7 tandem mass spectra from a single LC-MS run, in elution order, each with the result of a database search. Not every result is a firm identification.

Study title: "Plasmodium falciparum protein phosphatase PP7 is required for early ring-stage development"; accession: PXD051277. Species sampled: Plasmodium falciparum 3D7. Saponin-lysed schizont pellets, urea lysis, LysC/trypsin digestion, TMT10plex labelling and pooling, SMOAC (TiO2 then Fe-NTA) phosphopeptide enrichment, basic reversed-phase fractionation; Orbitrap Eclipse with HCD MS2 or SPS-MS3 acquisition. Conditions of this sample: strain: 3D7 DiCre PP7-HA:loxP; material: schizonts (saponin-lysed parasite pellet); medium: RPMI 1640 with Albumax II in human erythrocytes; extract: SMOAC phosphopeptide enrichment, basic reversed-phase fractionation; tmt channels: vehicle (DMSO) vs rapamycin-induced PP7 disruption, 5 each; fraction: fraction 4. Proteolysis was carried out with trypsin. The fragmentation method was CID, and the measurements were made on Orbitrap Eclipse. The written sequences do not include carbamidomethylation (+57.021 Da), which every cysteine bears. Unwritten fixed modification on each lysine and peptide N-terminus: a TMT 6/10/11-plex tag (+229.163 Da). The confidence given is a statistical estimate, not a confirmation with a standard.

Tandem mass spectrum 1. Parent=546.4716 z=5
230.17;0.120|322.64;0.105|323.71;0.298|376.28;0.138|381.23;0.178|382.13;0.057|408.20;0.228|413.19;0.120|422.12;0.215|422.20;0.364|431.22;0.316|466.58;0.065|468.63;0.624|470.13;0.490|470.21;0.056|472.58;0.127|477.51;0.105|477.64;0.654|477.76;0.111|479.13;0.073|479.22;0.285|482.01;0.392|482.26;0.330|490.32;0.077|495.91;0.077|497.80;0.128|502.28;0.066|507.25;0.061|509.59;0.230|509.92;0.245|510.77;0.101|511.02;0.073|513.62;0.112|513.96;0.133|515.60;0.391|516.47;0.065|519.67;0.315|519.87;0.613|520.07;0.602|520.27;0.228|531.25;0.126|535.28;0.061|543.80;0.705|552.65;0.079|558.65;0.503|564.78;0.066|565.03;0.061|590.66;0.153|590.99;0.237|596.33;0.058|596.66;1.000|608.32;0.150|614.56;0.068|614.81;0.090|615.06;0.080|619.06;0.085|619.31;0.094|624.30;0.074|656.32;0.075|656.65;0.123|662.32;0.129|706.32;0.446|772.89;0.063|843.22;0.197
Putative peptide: YES[+79.9663]DHNTKEPNNDRNK (0.99)
Molecular formula: C103[13C]12H182N30[15N]3O41P; Theoretical neutral mass: 2727.3222 Da; Bonds covered: 8 of 15; Protein match: peptidylprolyl isomerase (PF3D7_0812500, Q8IAW1); Protein's organism: Plasmodium falciparum; Measured neutral mass: 2727.322 Da
Peak labels: 230.17 (intact tag) | 323.71 (y(3)++) | 376.28 (y(1)) | 381.23 (y(4)++) | 422.20 (b(5)-H3PO4++) | 479.22 (b(6)-H3PO4++) | 490.32 (y(2)) | 535.28 (y(7)-NH3++) | 543.80 (y(7)++) | 558.65 (y(10)+++) | 596.66 (y(11)+++) | 608.32 (y(8)++) | 706.32 (b(4)-H3PO4) | 772.89 (b(9)-H3PO4++)

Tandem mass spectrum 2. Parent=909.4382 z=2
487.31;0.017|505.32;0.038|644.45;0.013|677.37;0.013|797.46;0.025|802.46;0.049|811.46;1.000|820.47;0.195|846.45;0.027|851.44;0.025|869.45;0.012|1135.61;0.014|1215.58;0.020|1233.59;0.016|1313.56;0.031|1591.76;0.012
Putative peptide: GKS[+79.9663]YS[+79.9663]GDEK (0.80); else GKSY[+79.9663]S[+79.9663]GDEK (0.10); else GKS[+79.9663]Y[+79.9663]SGDEK (0.10)
Positional isomers that this scan does not fully resolve.
Protein match: Trophozoite exported protein 1 (TEX1, Q6LFN2); Protein's organism: Plasmodium falciparum; Measured neutral mass: 1816.862 Da
Peak labels (best match): 487.31 (y(2)-H2O) | 505.32 (y(2)) | 644.45 (b(2)) | 677.37 (y(4)) | 1215.58 (b(7)-H3PO4) | 1313.56 (b(7))

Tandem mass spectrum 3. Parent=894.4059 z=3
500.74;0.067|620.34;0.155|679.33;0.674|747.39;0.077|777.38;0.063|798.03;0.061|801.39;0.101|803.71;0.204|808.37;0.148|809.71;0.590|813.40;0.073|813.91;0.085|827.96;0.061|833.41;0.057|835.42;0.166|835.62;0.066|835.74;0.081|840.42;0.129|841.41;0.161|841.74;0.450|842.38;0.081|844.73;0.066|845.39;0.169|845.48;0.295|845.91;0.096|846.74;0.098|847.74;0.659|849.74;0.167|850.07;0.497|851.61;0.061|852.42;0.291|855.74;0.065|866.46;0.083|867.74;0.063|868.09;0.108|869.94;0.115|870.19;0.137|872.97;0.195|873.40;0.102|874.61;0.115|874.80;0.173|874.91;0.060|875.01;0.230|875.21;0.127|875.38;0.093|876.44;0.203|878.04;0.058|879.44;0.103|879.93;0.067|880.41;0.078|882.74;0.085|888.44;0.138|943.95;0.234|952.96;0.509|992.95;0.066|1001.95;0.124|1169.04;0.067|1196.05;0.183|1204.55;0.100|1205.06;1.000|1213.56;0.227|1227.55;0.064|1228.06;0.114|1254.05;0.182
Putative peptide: NGYDEKGS[+79.9663]YERNYNYDR (0.90)
Molecular formula: C107[13C]8H168N29[15N]2O41P; Theoretical neutral mass: 2680.1961 Da; Bonds covered: 4 of 16; Protein match: Uncharacterized protein (PF3D7_0505700, Q8I445); Protein's organism: Plasmodium falciparum; Measured neutral mass: 2680.196 Da
Peak labels: 500.74 (y(7)++) | 679.33 (b(4)) | 808.37 (b(5)) | 888.44 (y(12)-H3PO4++) | 952.96 (y(13)-H3PO4++) | 992.95 (y(13)-H2O++) | 1001.95 (y(13)++) | 1205.06 (b(16)-H3PO4++) | 1254.05 (b(16)++)

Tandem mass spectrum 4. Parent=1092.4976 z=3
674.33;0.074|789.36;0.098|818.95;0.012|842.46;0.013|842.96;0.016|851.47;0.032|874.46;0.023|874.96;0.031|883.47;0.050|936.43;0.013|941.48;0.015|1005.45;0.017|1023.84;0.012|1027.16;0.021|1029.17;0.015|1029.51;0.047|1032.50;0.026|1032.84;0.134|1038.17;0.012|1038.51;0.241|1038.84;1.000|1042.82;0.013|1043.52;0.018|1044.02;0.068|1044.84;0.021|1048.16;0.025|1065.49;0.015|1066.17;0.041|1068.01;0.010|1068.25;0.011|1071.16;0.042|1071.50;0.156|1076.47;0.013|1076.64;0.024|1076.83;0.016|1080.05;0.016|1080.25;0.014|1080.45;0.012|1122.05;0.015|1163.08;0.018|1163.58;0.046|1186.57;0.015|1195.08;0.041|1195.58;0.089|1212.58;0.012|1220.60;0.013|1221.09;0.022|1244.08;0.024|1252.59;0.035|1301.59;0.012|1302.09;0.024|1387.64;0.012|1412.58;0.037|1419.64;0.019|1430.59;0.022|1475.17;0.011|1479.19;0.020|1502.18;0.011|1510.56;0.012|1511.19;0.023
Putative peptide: SQNDDFS[+79.9663]YEDEEEM[+15.9949]NRNNKK (0.90)
Molecular formula: C124[13C]12H211N33[15N]3O53PS; Theoretical neutral mass: 3274.4694 Da; Bonds covered: 5 of 19; Protein match: Uncharacterized protein (PF3D7_0307700, O97255); Protein's organism: Plasmodium falciparum; Measured neutral mass: 3274.471 Da
Peak labels: 674.33 (b(4)) | 789.36 (b(5)) | 818.95 (y(9)++) | 851.47 (y(10)-CH4SO++) | 874.46 (y(10)-H2O++) | 874.96 (y(10)-NH3++) | 883.47 (y(10)++) | 936.43 (b(6)) | 1005.45 (b(7)-H3PO4) | 1071.16 (p-CH4SO+++) | 1071.50 (p-CH4SO+++ 13C) | 1195.08 (y(15)-H3PO4++) | 1195.58 (y(15)-H3PO4++ 13C) | 1244.08 (y(15)++) | 1252.59 (y(16)-H3PO4++) | 1301.59 (y(16)++) | 1302.09 (y(16)++ 13C) | 1412.58 (b(10)-H3PO4) | 1510.56 (b(10))

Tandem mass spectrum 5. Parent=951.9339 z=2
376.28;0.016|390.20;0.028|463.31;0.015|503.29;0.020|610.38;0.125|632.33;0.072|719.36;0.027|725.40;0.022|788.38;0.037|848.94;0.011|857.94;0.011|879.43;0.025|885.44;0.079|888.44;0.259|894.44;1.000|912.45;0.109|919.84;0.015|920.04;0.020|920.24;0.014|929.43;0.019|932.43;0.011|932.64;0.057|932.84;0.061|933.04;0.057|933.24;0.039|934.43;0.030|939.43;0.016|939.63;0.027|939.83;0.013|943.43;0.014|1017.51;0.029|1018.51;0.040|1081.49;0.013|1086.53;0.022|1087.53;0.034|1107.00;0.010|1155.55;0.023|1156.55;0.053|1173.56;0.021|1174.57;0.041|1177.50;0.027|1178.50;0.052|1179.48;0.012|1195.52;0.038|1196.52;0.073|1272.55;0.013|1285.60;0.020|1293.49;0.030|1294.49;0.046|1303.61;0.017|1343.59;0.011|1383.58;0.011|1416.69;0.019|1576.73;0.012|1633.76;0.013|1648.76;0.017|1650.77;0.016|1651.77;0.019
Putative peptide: CIESS[+79.9663]YEDFSK (0.98)
Molecular formula: C74[13C]8H126N15[15N]2O30PS; Theoretical neutral mass: 1901.8524 Da; Bonds covered: 9 of 10; Protein match: Oxidation resistance protein 1 (PF3D7_0919800, Q8I2V5); Protein's organism: Plasmodium falciparum; Measured neutral mass: 1901.853 Da
Peak labels: 376.28 (y(1)) | 390.20 (b(1)) | 463.31 (y(2)) | 503.29 (b(2)) | 610.38 (y(3)) | 632.33 (b(3)) | 719.36 (b(4)) | 725.40 (y(4)) | 788.38 (b(5)-H3PO4) | 1017.51 (y(6)) | 1086.53 (y(7)-H3PO4) | 1173.56 (y(8)-H3PO4) | 1195.52 (b(8)-H3PO4) | 1293.49 (b(8)) | 1294.49 (b(8) 13C)

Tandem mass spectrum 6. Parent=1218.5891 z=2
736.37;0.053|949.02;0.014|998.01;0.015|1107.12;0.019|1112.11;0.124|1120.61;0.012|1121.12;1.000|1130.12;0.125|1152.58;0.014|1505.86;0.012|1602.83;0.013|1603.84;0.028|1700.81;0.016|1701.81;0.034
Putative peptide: DIYDNKS[+79.9663]S[+79.9663]NIYEK (0.45); else DIYDNKS[+79.9663]SNIY[+79.9663]EK (0.05); else DIYDNKSS[+79.9663]NIY[+79.9663]EK (0.05); else none of these (0.45)
Positional isomers that this scan does not fully resolve.
Measured neutral mass: 2435.164 Da
Peak labels (best match): 736.37 (b(4)) | 1602.83 (y(9)-H3PO4) | 1700.81 (y(9))

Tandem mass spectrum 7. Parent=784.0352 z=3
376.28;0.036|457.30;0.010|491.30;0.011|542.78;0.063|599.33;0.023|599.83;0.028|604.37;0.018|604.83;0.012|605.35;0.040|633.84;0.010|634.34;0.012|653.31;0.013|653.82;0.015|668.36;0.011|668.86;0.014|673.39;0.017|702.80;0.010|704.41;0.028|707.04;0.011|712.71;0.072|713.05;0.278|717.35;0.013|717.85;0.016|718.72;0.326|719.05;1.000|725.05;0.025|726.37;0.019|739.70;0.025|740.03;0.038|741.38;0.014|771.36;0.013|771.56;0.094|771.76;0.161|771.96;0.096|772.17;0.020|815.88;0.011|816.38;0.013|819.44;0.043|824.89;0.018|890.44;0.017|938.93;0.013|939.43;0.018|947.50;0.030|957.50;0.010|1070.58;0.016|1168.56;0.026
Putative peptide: NLFS[+79.9663]SQS[+79.9663]IHQDVNDK (0.85); else NLFS[+79.9663]S[+79.9663]QSIHQDVNDK (0.10)
Positional isomers that this scan does not fully resolve.
Molecular formula: C89[13C]8H156N24[15N]2O37P2; Theoretical neutral mass: 2349.0809 Da; Bonds covered: 11 of 14; Protein match: Zinc finger protein, putative (PF3D7_0519600, Q8I3R4); Protein's organism: Plasmodium falciparum; Measured neutral mass: 2349.084 Da
Peak labels (best match): 376.28 (y(1)) | 457.30 (b(2)) | 491.30 (y(2)) | 542.78 (y(7)++) | 599.33 (y(8)++) | 599.83 (y(8)++ 13C) | 604.37 (b(3)) | 605.35 (y(3)) | 633.84 (y(9)-H3PO4++) | 634.34 (y(9)-H3PO4++ 13C) | 653.31 (b(9)-H3PO4++) | 653.82 (b(9)-H3PO4++ 13C) | 673.39 (b(4)-H3PO4) | 704.41 (y(4)) | 717.35 (b(10)-H3PO4++) | 717.85 (b(10)-H3PO4++ 13C) | 741.38 (y(11)-H3PO4++) | 771.36 (b(4)) | 819.44 (y(5)) | 938.93 (b(14)-H3PO4++) | 939.43 (b(14)-H3PO4++ 13C) | 947.50 (y(6)) | 1168.56 (b(8)-H3PO4)